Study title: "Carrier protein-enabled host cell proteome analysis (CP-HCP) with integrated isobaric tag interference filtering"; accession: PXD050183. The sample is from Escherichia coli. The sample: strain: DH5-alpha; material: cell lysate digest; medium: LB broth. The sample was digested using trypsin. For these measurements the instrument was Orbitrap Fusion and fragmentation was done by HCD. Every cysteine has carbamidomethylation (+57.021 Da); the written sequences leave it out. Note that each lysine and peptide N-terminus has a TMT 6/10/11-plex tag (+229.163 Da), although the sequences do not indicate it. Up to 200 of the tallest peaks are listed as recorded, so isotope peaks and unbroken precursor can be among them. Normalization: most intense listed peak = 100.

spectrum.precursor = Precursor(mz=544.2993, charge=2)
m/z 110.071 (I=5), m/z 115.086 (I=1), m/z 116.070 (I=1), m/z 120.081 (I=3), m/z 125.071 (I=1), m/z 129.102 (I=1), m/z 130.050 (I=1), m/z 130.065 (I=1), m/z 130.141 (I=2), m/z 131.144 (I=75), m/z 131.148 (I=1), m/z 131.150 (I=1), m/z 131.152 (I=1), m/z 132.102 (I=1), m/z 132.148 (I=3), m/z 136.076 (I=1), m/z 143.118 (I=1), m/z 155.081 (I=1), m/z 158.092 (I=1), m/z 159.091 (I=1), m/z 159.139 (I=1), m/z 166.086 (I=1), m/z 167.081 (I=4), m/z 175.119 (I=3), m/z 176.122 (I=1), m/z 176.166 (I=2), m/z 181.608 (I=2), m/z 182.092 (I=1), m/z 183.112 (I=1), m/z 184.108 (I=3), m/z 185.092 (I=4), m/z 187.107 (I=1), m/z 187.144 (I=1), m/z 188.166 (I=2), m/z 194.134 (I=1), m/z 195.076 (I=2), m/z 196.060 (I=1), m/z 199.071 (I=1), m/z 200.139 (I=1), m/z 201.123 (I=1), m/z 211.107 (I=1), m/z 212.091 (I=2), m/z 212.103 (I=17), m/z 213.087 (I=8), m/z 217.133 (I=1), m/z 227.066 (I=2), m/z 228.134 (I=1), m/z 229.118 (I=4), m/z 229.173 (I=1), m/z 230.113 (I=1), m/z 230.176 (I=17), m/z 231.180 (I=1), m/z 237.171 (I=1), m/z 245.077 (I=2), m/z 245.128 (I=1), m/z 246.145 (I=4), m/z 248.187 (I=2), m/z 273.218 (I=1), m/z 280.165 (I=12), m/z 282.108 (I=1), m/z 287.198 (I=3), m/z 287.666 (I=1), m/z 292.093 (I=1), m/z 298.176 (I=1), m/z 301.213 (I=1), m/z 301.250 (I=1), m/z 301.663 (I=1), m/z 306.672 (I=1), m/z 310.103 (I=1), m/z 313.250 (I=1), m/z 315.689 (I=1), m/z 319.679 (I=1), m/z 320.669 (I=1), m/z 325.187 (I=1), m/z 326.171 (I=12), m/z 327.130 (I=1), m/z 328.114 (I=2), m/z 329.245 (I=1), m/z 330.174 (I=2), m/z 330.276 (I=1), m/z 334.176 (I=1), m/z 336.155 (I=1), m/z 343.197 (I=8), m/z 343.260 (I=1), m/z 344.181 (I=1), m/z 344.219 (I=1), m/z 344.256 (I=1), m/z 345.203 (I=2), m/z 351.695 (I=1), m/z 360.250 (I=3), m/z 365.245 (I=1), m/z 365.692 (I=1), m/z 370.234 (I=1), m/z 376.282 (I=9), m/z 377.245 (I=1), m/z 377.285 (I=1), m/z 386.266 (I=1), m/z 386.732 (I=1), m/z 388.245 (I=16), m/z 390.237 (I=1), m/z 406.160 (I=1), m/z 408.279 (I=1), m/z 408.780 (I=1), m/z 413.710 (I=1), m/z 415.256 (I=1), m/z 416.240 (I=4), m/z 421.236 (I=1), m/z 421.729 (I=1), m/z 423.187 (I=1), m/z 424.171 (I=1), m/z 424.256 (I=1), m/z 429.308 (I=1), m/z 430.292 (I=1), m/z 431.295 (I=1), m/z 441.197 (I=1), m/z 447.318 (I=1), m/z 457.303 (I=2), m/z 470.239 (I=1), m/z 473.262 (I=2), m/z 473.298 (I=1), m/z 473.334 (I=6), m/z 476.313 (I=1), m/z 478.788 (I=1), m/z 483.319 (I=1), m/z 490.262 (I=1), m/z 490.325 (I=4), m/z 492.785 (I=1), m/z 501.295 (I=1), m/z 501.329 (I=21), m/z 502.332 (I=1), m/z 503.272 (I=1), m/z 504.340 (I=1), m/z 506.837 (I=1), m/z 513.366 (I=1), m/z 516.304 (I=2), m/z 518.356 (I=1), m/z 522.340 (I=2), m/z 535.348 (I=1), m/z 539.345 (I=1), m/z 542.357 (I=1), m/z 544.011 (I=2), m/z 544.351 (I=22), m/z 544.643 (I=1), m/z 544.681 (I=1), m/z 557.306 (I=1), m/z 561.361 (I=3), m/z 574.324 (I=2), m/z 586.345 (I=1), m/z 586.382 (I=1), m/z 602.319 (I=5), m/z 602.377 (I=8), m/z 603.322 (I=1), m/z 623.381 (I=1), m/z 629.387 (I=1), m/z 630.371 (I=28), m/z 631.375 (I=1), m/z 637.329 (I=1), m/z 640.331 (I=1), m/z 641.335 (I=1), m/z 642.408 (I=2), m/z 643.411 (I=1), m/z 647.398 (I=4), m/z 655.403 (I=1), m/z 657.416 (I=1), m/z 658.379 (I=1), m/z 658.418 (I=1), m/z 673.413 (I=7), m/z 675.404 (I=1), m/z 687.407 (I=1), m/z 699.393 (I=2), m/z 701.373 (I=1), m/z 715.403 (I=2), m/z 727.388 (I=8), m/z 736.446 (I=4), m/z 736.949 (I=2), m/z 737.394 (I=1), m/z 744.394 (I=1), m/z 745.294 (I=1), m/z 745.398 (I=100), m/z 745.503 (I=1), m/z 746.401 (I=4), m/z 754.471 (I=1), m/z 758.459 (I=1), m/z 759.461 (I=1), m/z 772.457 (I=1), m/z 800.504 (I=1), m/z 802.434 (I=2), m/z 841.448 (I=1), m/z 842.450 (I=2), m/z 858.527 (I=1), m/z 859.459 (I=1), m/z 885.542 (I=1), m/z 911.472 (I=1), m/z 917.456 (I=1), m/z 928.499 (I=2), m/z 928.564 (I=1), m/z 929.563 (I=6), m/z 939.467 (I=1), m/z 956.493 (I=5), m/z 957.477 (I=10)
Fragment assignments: 132.102: y_1, 246.145: y_2, 343.197: y_3, 287.198: b_1, 388.245: b_2, 501.329: b_3, 630.371: b_4, 745.398: b_5, 842.450: b_6, 956.493: b_7, 228.134: y_2-H2O, 229.118: y_2-NH3, 325.187: y_3-H2O, 326.171: y_3-NH3, 441.197: y_4-NH3, 370.234: b_2-H2O, 483.319: b_3-H2O, 727.388: b_5-H2O, 939.467: b_7-NH3, 360.250: a_2, 473.334: a_3, 602.377: a_4, 928.499: a_7, 184.108: int(PN-CO), 185.092: int(DP-CO), 212.103: int(PN), 213.087: int(DP), 227.066: int(ED-H2O), 245.077: int(ED), 327.130: int(DPN), 344.181: int(TLE), 130.141: reporter ion, 131.144: reporter ion, 131.148: reporter ion, 131.150: reporter ion, 502.332: b_3 13C, 631.375: b_4 13C, 746.401: b_5 13C
Leading candidate: GTLEDPNL (99%)
Modified residues: only the fixed ones
Calculated mass: 1086.5760 Da
Share of listed intensity explained: 58%
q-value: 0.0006
Organism: Escherichia coli
Cleavage: one end was not made by the enzyme